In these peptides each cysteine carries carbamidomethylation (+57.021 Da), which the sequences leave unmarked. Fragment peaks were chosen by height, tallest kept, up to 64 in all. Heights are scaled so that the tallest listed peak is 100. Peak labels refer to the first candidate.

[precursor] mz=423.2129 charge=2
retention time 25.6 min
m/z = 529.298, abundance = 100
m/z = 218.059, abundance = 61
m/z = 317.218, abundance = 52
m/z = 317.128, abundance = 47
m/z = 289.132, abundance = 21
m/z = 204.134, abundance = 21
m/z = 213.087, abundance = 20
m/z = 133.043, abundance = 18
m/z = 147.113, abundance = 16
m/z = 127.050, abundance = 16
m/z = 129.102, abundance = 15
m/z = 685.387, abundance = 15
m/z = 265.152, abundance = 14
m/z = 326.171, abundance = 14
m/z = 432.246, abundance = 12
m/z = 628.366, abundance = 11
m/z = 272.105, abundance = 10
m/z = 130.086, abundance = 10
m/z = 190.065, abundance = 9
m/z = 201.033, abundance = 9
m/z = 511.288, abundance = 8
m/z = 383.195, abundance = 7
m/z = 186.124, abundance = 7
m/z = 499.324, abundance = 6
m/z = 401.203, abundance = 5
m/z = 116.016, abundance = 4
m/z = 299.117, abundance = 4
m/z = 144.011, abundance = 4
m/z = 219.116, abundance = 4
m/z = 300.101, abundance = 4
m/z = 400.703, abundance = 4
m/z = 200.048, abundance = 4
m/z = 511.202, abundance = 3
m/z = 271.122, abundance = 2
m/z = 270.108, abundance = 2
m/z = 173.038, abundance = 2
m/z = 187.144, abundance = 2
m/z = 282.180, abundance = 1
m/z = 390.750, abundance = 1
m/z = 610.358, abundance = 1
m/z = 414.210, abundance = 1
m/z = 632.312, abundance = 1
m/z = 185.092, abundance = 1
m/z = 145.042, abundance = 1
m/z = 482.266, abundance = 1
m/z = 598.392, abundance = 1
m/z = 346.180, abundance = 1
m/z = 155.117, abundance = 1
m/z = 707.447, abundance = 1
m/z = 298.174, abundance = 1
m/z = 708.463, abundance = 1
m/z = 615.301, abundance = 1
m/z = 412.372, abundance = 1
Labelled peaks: 147.113 [y(1) +K] | 204.134 [y(2) +G] | 317.218 [y(3) +L] | 432.246 [y(4) +D] | 529.298 [y(5) +P] | 265.152 [y(5) 2+] | 628.366 [y(6) +V] | 685.387 [y(7) +G] | 218.059 [b(2) +CG] | 317.128 [b(3) +V] | 129.102 [y(1)-H2O] | 130.086 [y(1)-NH3] | 186.124 [y(2)-H2O] | 511.288 [y(5)-H2O] | 610.358 [y(6)-H2O] | 200.048 [b(2)-H2O] | 299.117 [b(3)-H2O] | 511.202 [b(5)-H2O] | 133.043 [a(1)] | 190.065 [a(2)] | 289.132 [a(3)] | 414.210 [p-H2O 2+] | 185.092 [int PD-CO] | 213.087 [int PD] | 326.171 [int PDL] | 383.195 [int PDLG]
Candidate: CGVPDLGK - 0.99
Mods: only the fixed ones | Elemental formula: C35H60N10O12S | Calculated mass: 844.4113 Da | Error: -0.0 ppm | Intensity explained: 85% | Bonds covered: 7 of 7 | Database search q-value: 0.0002 | Observed mass: 844.411 Da | Residues whose order the peaks leave open: none

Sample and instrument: Source organism: Canis lupus familiaris. Sample details: strain: MDCK; material: small extracellular vesicles (100,000 g pellet) from conditioned medium; medium: culture medium without fetal bovine serum. The protease here was trypsin. Data were collected on Q Exactive.